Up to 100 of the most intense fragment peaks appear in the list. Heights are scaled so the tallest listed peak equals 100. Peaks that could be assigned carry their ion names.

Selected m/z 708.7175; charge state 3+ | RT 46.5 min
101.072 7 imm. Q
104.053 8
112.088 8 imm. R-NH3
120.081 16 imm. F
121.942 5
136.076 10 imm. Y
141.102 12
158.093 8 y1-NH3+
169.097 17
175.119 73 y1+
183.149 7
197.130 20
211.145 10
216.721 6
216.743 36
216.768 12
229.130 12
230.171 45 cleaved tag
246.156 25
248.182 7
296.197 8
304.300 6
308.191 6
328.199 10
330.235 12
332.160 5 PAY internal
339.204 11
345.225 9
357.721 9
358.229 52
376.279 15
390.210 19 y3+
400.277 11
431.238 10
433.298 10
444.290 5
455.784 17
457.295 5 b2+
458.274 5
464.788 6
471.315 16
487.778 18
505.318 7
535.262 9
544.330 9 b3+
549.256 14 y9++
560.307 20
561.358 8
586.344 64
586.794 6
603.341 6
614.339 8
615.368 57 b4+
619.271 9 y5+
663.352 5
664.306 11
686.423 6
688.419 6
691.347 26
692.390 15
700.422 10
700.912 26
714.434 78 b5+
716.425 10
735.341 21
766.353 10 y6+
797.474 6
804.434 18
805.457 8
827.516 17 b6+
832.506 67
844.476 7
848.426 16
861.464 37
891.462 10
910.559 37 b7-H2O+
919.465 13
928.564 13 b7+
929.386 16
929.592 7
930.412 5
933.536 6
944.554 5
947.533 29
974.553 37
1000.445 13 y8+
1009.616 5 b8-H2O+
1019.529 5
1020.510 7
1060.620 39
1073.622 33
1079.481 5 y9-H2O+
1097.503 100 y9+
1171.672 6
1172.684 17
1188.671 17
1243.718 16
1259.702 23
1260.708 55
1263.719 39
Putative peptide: [+229.1629]-VQSAVITVPAYFNDSQR
Conf.: 0.99
Formula: C92[13C]4H151N24[15N]O29; Error: +4.4 ppm; Backbone bonds with an ion: 12 of 16; Taxon: Rattus norvegicus; Order not fixed by the main ion series: V1-Q2, A10-Y11, N13-D14, S15-Q16
Apparently also in the isolation window: [+229.1629]-QIDQFLVVAR (2+, m/z 709.42): y2+ 246.156, y3+ 345.225, y4+ 444.290, b2+ 471.315, b3+ 586.344, y7+ 832.506, b5+ 861.464, y8+ 947.533, b6+ 974.553, y9+ 1060.620, b7+ 1073.622, b8+ 1172.684, b9+ 1243.718

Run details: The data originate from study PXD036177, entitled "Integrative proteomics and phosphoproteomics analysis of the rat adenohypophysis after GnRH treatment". The sample material stems from Rattus norvegicus. The digesting enzyme was trypsin. Instrument: Q Exactive HF; fragmentation: HCD.